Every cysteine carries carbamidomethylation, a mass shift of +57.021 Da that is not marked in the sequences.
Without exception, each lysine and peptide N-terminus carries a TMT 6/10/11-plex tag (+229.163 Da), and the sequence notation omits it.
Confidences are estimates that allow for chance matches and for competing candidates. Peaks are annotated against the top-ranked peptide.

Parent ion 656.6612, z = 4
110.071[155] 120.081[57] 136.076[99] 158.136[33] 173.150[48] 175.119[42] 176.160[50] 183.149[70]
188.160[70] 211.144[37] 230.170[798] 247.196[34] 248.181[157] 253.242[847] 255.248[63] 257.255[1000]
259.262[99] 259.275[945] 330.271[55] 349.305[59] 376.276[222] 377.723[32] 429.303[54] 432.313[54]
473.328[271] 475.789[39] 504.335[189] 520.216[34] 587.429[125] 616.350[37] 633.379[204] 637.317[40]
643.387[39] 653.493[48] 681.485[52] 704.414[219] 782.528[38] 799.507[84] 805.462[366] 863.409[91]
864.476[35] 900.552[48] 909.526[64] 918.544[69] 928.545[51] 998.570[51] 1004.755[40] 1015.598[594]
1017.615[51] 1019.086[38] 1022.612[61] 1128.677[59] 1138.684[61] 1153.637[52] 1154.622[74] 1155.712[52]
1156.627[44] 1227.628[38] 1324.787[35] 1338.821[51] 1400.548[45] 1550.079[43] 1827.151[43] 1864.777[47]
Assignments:
ion	m/z
y1	376.276
y2	504.335
y3	633.379
y4	704.414
y5	805.462
y6	918.544
y7	1015.598
y8	1128.677
b1	587.429
b3	799.507
b4	928.545
b6	1138.684
y3-NH3	616.350
y7-NH3	998.570
a4	900.552
int PLKL	681.485
int PDEPLK	909.526
whole tag	230.170
First choice: KPDEPLKLPITAEQK 99%
Theoretical neutral mass: 2622.6132 Da | Error: +1.0 ppm | Share of listed intensity explained: 38% | Order not shown by the fragments: P2-D3, P5-L6

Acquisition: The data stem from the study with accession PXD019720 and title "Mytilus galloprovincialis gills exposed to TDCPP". Sampled organism(s): Mytilus galloprovincialis. Recorded for this sample: run type: fraction series; material: gills; mixed conditions: control, solvent control (acetone) and TDCPP 10 µg/L at 7 and 28 days; extract: high pH reversed-phase peptide fraction; fraction: fraction 6. Cleavage enzyme: trypsin. The instrument used was LTQ Orbitrap Elite.